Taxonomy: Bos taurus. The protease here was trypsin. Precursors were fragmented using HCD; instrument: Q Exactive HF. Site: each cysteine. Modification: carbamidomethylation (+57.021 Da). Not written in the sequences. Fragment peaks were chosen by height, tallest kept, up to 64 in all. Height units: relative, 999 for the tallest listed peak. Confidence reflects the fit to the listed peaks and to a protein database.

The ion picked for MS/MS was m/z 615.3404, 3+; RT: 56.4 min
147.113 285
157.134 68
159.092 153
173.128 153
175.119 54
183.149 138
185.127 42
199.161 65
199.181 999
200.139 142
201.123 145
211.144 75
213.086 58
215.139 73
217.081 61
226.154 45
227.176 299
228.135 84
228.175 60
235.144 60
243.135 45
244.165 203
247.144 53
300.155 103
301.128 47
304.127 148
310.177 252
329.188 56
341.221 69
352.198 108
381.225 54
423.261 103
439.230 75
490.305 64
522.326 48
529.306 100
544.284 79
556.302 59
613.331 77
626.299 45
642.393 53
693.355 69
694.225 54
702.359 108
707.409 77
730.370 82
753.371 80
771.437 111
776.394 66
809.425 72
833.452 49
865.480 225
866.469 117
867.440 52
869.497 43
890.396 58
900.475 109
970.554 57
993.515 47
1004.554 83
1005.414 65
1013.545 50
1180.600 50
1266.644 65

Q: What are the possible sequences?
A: LILTHSWQGTGQVIYK - 0.99

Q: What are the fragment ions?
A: 147.113: y(1); 159.092: Imm-W; 199.181: a(2); 200.139: int. QV-CO; 215.139: int. LT; 227.176: b(2); 228.135: int. QV; 310.177: y(2); 341.221: int. QVI; 352.198: int. LTH; 423.261: y(3); 439.230: int. LTHS; 522.326: y(4); 693.355: y(12)-H2O++; 702.359: y(12)++; 707.409: y(6); 809.425: y(14)++; 865.480: y(8); 1266.644: y(11)
Likely also present: KVVYPDKPQLGMVDCWYHPK, 4+, precursor 615.81. Ions: 244.165: y(2); 381.225: y(3); 490.305: b(4); 544.284: y(4); 730.370: y(5); 890.396: y(6)